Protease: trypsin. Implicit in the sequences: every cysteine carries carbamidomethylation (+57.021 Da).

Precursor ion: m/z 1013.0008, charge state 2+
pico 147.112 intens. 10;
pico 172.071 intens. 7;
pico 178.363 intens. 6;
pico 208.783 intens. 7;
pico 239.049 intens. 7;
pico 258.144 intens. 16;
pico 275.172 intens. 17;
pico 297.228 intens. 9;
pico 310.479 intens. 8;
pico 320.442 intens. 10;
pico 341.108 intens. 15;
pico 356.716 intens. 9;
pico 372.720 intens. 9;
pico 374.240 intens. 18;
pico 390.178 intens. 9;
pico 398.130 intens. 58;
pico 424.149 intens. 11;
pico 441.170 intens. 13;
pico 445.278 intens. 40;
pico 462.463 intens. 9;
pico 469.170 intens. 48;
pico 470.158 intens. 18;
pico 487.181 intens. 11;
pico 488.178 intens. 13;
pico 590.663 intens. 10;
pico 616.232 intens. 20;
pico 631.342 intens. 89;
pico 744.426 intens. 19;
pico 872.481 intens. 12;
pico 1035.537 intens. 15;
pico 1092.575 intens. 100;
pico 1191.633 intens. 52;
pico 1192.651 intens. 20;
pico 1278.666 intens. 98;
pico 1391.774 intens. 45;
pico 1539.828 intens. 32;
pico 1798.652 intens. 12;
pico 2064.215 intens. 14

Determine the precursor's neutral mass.
The expression (m/z − 1.00728) × 2 evaluates to 2023.987 Da.

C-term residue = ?
Lysine, i.e. K.

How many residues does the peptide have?
Its length is 19 residues.

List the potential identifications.
EDNGAFLSVGYQIGEAVQK
ID confidence: firm, 99%
Competing matches: none in contention

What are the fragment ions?
147.11  y1+
275.17  y2+
374.24  y3+
445.28  y4+
631.34  y6+
744.43  y7+
872.48  y8+
1035.54  y9+
1092.58  y10+
1191.63  y11+
1278.67  y12+
1391.77  y13+
487.18  b5+
258.14  y2-NH3+
341.11  b3-H2O+
398.13  b4-H2O+
469.17  b5-H2O+
470.16  b5-NH3+
616.23  b6-H2O+
172.07  int(NG)
390.18  int(NGAF)
1192.65  y11+ isotope

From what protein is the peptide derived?
SabA N-terminal extracellular adhesion domain-containing protein (BB413_06415, A0A2A6XFS6, Helicobacter pylori), residues 22 to 40 (not unique: other genes encoding it, 1).

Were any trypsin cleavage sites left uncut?
None were missed.

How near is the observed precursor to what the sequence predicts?
Theoretical m/z = 1012.9998, thus error = +1.0 ppm.